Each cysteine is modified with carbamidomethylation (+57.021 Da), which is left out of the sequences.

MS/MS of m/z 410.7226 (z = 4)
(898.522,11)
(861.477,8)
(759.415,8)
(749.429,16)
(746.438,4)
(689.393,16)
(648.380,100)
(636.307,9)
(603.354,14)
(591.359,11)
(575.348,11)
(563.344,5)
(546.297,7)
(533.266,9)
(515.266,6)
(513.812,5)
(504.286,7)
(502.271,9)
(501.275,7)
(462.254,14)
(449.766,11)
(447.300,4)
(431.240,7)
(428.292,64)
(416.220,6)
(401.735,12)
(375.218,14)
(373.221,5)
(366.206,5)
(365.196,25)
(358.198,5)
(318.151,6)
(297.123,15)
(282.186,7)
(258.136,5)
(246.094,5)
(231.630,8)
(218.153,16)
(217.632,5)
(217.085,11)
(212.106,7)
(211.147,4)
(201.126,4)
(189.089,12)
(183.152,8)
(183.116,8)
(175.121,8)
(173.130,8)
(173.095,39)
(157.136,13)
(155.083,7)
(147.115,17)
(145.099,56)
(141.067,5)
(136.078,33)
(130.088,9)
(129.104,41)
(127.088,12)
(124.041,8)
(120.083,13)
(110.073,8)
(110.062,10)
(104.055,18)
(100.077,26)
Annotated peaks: 147.12 y1 +K; 447.30 y4 +ATK; 746.44 y7 +GIE; 861.48 y8 +D; 431.24 y8^2; 533.27 y10^2 +GM(+15.99); 365.20 b4; 462.25 b5 +P; 231.63 b5^2; 129.10 y1-H2O; 130.09 y1-NH3; 501.28 y10-CH4SO^2; 104.06 imm M; 110.07 imm H
Likeliest peptide: VHGAPLGM(+15.99)DGIEATKK (confidence 90%)
Mods: oxidation on M8 | Monoisotopic mass: 1638.8399 Da | Error: +13.0 ppm | Explained intensity: 20% | Bond coverage: 7 of 15 | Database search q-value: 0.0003 | From protein: Transketolase (tkt, A0AAW8R8E8) | Residues: 261-276 | Taxon: Carnobacterium divergens | Precursor neutral mass: 1638.861 Da
Looks chimeric with: ATGYPIAK (2+, m/z 410.74): 173.10 b2; 218.15 y2; 428.29 y4; 591.36 y5; 648.38 y6; 749.43 y7

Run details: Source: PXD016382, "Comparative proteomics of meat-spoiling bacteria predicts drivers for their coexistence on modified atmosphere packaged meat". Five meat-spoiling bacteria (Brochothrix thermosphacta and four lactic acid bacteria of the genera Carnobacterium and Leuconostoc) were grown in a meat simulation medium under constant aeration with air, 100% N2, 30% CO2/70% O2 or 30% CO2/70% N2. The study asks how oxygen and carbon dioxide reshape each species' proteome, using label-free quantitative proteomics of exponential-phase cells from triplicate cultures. The sample: material: bacterial cells; medium: meat simulation medium; time: exponential growth phase. Enzyme: trypsin. Which instrument and fragmentation? Q Exactive HF-X and HCD.